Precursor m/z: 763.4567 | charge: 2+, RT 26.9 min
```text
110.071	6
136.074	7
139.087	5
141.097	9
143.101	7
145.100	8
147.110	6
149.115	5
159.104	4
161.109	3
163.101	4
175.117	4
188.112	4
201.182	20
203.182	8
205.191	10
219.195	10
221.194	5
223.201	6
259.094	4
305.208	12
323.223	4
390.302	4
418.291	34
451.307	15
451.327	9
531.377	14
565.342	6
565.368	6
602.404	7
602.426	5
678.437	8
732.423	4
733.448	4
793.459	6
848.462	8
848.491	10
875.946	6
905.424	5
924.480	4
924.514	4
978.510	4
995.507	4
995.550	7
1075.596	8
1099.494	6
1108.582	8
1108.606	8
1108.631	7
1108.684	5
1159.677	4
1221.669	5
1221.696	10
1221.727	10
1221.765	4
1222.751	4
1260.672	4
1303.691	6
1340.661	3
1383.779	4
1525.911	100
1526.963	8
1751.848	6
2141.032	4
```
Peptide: (+304.21)-ILAMDINK(+304.21) (near certain, 99%)
Modifications: an iTRAQ 8-plex tag on the N-terminus and an iTRAQ 8-plex tag on K8 | Molecular formula: C54[13C]14H120N16[15N]2O18S | Calculated mass: 1524.9159 Da | Precursor mass error: -11.2 ppm | Bond coverage: 7 of 7 | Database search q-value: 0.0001 | Precursor neutral mass: 1524.899 Da | Residues the ladder does not order: none
What each peak is:
  390.302 a1
  418.291 b1
  451.327 y1
  531.377 b2
  565.368 y2
  602.426 b3
  678.437 y3
  733.448 b4
  793.459 y4
  848.491 b5
  924.514 y5
  978.510 y6-NH3
  995.550 y6
  1075.596 b7
  1108.631 y7
  1525.911 prec

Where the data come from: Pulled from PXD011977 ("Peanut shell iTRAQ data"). The material is from Arachis hypogaea. Conditions of this sample: run type: fraction series; material: shell; extract: high-pH reversed-phase peptide fraction; itraq channels: mixed treatment conditions. The enzyme used for digestion was trypsin. These spectra were measured on TripleTOF 5600.